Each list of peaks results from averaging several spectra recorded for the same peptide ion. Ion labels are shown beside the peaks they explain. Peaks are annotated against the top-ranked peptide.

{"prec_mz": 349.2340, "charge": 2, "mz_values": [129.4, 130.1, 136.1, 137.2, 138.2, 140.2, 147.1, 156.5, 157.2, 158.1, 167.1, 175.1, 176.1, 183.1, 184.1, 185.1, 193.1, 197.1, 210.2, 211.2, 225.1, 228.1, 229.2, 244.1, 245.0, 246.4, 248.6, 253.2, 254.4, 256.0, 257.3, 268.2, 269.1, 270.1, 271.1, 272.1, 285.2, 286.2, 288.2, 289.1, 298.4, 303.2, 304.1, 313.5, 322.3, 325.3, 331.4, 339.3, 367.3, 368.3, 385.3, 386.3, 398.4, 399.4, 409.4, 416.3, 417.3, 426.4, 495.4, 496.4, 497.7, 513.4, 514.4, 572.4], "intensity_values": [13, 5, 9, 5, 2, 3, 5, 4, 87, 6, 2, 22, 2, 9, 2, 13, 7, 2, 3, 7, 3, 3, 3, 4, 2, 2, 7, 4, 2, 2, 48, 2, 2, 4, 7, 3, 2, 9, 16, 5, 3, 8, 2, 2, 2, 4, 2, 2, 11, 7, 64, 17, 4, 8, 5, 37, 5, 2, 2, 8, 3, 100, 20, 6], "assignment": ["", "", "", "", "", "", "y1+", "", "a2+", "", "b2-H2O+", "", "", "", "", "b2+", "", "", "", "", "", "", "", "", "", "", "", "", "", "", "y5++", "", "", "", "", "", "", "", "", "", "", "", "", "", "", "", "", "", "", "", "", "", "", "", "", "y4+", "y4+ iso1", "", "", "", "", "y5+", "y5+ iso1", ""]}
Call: AIPAVVK - 98%
PTMs: none
Elemental formula: C33H60N8O8
Monoisotopic mass: 696.4534 Da
Intensity explained: 48%
Order not shown by the fragments: A1-I2, A4-V6

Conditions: The sample was taken from Zea mays. Which fragmentation method? HCD. Fragment tolerance: 0.5 m/z.